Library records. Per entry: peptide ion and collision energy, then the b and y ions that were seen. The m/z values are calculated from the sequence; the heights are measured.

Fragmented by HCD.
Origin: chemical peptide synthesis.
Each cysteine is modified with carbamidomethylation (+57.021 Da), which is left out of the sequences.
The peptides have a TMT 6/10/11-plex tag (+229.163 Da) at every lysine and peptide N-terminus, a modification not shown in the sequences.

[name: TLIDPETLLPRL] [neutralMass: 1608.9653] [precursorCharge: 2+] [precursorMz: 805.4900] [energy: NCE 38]
331.218 180 b1
385.256 90 y3
444.302 200 b2
498.340 30 y4
557.386 120 b3
611.424 20 y5
672.413 839 b4
712.472 110 y6
739.943 40 b11^2
898.508 60 b6
938.567 999 y8
999.556 50 b7
1053.594 60 y9
1112.640 40 b8
1166.678 50 y10
1225.724 30 b9
1279.762 40 y11

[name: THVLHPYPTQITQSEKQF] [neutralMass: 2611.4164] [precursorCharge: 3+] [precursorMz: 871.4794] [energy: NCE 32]
284.176 60 b3^2
331.218 50 b1
409.248 879 b5^2
457.774 220 b6^2
468.277 210 b2
539.306 619 b7^2
567.345 350 b3
638.356 100 b9^2
651.403 220 y3
669.367 60 y9^2
680.429 859 b4
702.385 360 b10^2
758.927 220 b11^2
768.417 310 y11^2
780.445 140 y4
809.451 90 b12^2
817.488 999 b5
849.949 60 y12^2
867.477 470 y5
873.480 100 b13^2
898.475 140 y13^2
995.536 250 y6
1077.604 210 b7
1096.584 669 y7
1209.668 190 y8
1337.726 80 y9
1535.827 460 y11

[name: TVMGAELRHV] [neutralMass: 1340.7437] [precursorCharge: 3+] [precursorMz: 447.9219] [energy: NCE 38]
118.086 50 y1
255.145 160 y2
262.669 50 y4^2
327.190 30 y5^2
331.218 539 b1
362.709 20 y6^2
391.219 20 y7^2
411.246 100 y3
430.286 999 b2
524.330 300 y4
544.310 180 b8^2
561.327 190 b3
612.840 30 b9^2
618.348 450 b4
653.373 240 y5
689.385 120 b5
724.410 100 y6
781.432 300 y7
818.428 70 b6
912.472 40 y8
931.512 20 b7

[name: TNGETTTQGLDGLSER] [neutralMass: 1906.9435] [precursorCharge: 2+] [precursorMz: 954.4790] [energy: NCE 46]
175.119 490 y1
304.162 60 y2
331.218 150 b1
391.194 50 y3
445.261 120 b2
502.282 100 b3
504.278 30 y4
561.299 999 y5
631.325 260 b4
676.326 140 y6
732.373 100 b5
789.410 40 y7
833.420 50 b6
846.432 30 y8
1062.526 30 b8
1119.548 20 b9

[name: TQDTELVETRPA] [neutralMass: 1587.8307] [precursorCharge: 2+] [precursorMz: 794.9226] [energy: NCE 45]
187.108 789 y2
343.209 120 y3
444.257 589 y4
573.299 110 y5
574.303 460 b3
672.367 70 y6
675.351 290 b4
785.452 140 y7
804.394 999 b5
914.494 30 y8
917.478 430 b6
1015.542 90 y9
1016.546 130 b7

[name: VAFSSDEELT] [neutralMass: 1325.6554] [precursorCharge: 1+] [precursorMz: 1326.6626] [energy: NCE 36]
329.239 899 b1
400.276 999 b2
547.344 559 b3
634.376 300 b4
721.408 100 b5
836.435 799 b6
965.478 380 b7
1094.520 380 b8
1207.604 50 b9

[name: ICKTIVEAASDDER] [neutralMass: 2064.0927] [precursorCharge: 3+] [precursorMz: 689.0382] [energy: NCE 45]
175.119 509 y1
304.162 999 y2
343.254 140 b1
419.188 170 y3
430.775 70 b3^2
481.299 220 b4^2
503.285 80 b2
534.215 20 y4
537.841 210 b5^2
587.375 110 b6^2
621.247 30 y5
651.896 180 b7^2
687.415 60 b8^2
692.285 30 y6
722.934 10 b9^2
763.322 100 y7
860.543 10 b3
892.364 40 y8
961.591 20 b4
991.433 60 y9
1074.675 10 b5
1104.517 30 y10
1205.564 30 y11

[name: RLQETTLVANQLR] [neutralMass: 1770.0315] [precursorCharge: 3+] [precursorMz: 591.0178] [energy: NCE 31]
175.119 749 y1
378.732 250 b4^2
479.780 500 b6^2
530.305 250 y4
536.322 749 b7^2
585.856 749 b8^2
601.342 999 y5
621.374 500 b9^2
678.396 250 b10^2
700.410 749 y6
742.425 250 b11^2
813.494 250 y7

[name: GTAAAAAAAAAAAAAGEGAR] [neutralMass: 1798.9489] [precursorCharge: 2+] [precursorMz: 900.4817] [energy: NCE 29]
175.119 809 y1
287.192 160 b1
303.178 390 y3
388.239 300 b2
459.276 569 b3
530.314 889 b4
560.279 210 y6
601.351 999 b5
631.316 190 y7
672.388 679 b6
702.353 180 y8
743.425 799 b7
773.390 220 y9
814.462 709 b8
844.427 300 y10
885.499 599 b9
915.464 539 y11
956.536 340 b10
986.501 679 y12
1027.573 230 b11
1057.538 539 y13
1098.610 340 b12
1128.576 829 y14
1169.648 310 b13
1199.613 789 y15
1270.650 789 y16
1341.687 519 y17
1412.724 390 y18
1497.786 200 b17

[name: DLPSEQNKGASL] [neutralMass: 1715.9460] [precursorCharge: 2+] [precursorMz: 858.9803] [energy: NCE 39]
345.197 999 b1
458.281 190 b2
555.334 20 b3
642.366 30 b4
685.888 20 b8^2
704.450 30 y5
714.398 30 b9^2
749.917 10 b10^2
771.409 40 b5
793.433 10 b11^2
818.493 30 y6
899.467 20 b6
946.552 20 y7
1013.510 20 b7
1162.627 10 y9
1259.679 50 y10
1372.763 30 y11

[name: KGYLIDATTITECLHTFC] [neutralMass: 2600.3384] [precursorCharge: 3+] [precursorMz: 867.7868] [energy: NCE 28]
179.048 333 y1
427.165 159 y3
460.802 174 b4^2
517.344 428 b5^2
564.224 381 y4
574.858 999 b6^2
610.376 397 b7^2
660.900 602 b8^2
711.424 634 b9^2
767.966 618 b10^2
818.490 317 b11^2
883.011 190 b12^2
963.026 508 b13^2
1019.568 206 b14^2
1067.428 333 y8
1088.098 190 b15^2